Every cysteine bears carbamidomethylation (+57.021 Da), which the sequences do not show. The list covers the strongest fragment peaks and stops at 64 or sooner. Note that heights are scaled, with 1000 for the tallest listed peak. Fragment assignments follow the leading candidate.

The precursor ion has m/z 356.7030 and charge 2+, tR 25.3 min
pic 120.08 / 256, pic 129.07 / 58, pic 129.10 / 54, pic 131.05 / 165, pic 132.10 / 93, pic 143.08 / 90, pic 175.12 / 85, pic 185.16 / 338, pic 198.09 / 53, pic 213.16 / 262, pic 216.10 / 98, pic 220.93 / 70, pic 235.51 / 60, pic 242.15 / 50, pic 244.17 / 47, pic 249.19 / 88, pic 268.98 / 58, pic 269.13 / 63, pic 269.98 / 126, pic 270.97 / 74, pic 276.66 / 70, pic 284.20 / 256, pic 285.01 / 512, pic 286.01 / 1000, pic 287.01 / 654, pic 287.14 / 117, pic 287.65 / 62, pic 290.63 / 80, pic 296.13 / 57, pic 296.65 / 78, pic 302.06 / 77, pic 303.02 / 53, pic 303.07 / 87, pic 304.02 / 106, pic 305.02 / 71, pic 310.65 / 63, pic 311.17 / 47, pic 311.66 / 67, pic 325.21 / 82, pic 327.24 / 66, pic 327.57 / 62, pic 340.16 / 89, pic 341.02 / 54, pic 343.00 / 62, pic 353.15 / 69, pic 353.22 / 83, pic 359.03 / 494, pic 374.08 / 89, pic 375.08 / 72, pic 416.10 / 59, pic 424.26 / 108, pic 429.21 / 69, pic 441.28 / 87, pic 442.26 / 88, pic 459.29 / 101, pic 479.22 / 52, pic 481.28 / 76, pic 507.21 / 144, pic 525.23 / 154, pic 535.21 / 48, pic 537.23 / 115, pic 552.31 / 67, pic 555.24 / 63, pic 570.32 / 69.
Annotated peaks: 244.17 -> y2 +PK; 129.10 -> y1-H2O
Assignment: AVPGGSPK, 0.60
Neutral mass: 711.391 Da

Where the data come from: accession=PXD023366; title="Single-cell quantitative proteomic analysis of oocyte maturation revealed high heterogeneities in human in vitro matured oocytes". The analysed material came from Homo sapiens. Sample details: material: oocyte (single cell); time: metaphase II; treatment: in vitro maturation. Enzymatic digestion was performed using trypsin. MS2 spectra: HCD, acquired on Q Exactive HF.